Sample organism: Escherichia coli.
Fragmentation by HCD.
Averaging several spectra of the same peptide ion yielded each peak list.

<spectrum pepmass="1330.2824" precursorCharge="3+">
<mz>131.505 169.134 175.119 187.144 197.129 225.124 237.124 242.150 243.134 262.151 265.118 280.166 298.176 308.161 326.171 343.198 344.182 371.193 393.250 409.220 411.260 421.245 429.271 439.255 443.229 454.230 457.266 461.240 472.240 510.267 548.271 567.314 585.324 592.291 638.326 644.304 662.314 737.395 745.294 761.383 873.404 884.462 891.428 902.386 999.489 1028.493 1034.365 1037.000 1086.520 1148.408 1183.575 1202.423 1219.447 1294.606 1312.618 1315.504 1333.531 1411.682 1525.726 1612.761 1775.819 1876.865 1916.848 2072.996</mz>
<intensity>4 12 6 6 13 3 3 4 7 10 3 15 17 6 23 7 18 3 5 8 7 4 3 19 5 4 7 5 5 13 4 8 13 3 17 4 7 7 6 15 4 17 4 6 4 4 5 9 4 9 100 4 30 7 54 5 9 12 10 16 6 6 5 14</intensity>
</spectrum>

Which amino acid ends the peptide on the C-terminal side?
R (arginine).

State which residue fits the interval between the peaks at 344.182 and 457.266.
The two peaks differ by 113.084; this matches leucine or isoleucine (L/I), residue mass 113.084.

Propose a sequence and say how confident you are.
ELTIQPGC(+57.02)SSGQAC(+57.02)ENALPVTYSNVEPSDFVQTFSR
ID confidence: confident, 99%
Close rivals: none close

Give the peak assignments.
[(169.13, "int. PV-CO"), (175.12, "y1"), (197.13, "int. PV"), (225.12, "b2-H2O"), (237.12, "int. TY-CO"), (242.15, "int. IQ"), (243.13, "b2"), (262.15, "y2"), (265.12, "int. TY"), (280.17, "int. PVT-H2O"), (298.18, "int. PVT"), (326.17, "b3-H2O"), (343.20, "int. TIQ"), (344.18, "b3"), (409.22, "y3"), (411.26, "int. LPVT"), (429.27, "a4"), (439.26, "b4-H2O"), (457.27, "b4"), (461.24, "int. PVTY"), (510.27, "y4"), (548.27, "int. PVTYS"), (567.31, "b5-H2O"), (585.32, "b5"), (592.29, "y10^2"), (638.33, "y5"), (662.31, "int. PVTYSN"), (737.40, "y6"), (884.46, "y7"), (999.49, "y8"), (1028.49, "y18-NH3^2"), (1037.00, "y18^2"), (1086.52, "y9"), (1183.58, "y10"), (1294.61, "y11-H2O"), (1312.62, "y11"), (1411.68, "y12"), (1525.73, "y13"), (1612.76, "y14"), (1775.82, "y15"), (1876.87, "y16"), (1916.85, "b18"), (2073.00, "y18")]

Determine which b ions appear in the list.
b2, b3, b4, b5 and b18.